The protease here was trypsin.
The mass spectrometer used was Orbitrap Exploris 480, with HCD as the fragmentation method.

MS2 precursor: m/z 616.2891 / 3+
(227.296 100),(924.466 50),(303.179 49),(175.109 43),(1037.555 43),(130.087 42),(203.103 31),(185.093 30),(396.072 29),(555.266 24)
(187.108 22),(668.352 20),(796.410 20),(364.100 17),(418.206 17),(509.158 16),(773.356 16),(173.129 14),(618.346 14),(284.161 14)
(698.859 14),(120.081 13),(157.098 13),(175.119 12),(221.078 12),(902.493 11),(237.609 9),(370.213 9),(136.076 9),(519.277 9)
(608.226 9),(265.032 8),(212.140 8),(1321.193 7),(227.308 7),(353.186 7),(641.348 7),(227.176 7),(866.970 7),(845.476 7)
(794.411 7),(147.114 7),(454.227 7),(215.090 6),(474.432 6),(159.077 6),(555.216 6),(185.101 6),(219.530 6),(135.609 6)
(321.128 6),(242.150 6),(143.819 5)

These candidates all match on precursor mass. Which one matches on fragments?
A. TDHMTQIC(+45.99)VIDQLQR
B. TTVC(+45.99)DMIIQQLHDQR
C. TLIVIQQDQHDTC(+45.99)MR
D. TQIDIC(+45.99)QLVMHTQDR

Answer: B

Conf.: 99%
Peak labels:
175.119 → y1
303.179 → y2
418.206 → y3
555.266 → y4
668.352 → y5
796.410 → y6
924.466 → y7
1037.555 → y8
519.277 → y8++
641.348 → y10++
698.859 → y11++
773.356 → y12++
203.103 → b2
454.227 → y7-NH3++
185.093 → b2-H2O
284.161 → b3-H2O
175.109 → a2
227.176 → II internal
242.150 → IQ internal
265.032 → C(+45.99)D internal
364.100 → VC(+45.99)D internal
370.213 → IQQ internal
396.072 → C(+45.99)DM internal
509.158 → C(+45.99)DMI internal